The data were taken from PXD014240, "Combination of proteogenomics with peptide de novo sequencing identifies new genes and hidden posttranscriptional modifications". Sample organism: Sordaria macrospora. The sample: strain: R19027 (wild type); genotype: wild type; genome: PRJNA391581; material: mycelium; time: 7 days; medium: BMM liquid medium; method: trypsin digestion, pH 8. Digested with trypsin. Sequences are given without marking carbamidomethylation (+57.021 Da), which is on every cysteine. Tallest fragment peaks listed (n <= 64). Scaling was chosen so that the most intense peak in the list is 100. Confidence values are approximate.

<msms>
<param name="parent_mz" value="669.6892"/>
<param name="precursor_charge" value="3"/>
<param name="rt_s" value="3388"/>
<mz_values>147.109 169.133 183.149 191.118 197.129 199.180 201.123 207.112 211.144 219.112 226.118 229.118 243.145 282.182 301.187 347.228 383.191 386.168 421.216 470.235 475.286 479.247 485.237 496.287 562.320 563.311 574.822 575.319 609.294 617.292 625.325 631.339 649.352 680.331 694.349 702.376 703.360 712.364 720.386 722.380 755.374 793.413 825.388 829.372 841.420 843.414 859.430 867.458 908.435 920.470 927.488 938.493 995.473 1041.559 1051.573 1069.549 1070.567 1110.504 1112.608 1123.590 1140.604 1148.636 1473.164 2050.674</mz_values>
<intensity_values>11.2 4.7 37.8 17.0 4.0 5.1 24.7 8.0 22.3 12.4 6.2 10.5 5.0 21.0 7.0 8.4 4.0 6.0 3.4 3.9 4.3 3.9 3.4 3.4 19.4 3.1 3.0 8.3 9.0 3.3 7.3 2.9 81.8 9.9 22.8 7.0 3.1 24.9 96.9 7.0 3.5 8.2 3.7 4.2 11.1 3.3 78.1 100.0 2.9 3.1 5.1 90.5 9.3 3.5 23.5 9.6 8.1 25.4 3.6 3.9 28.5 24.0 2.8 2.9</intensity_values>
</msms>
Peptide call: NKGPVESFPLAFASSQTVK
Estimated confidence: very high
Competing matches: -
Formula: C91H143N23O28; Calculated mass: 2006.0473 Da; Backbone bonds with an ion: 13 of 18; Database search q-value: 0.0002; Species: Sordaria macrospora; Observed mass: 2006.046 Da; Termini: one end was not made by the enzyme
Fragment matches:
m/z 169.13: PV-CO internal
m/z 183.15: PL-CO internal
m/z 191.12: AF-CO internal
m/z 197.13: PV internal
m/z 201.12: TV internal
m/z 211.14: PL internal
m/z 219.11: AF internal
m/z 226.12: b2-NH3
m/z 229.12: VE internal
m/z 243.15: b2
m/z 282.18: PLA internal
m/z 347.23: y3
m/z 383.19: GPVE internal
m/z 421.22: b8-H2O++
m/z 470.24: b9-NH3++
m/z 475.29: y4
m/z 496.29: b5
m/z 562.32: y5
m/z 574.82: y11++
m/z 625.33: b6
m/z 631.34: y6-H2O
m/z 649.35: y6
m/z 694.35: b7-H2O
m/z 702.38: y7-H2O
m/z 703.36: y7-NH3
m/z 712.36: b7
m/z 720.39: y7
m/z 841.42: b8-H2O
m/z 859.43: b8
m/z 867.46: y8
m/z 920.47: y9-H2O
m/z 938.49: y9
m/z 1051.57: y10
m/z 1112.61: a11
m/z 1123.59: b11-NH3
m/z 1140.60: b11
m/z 1148.64: y11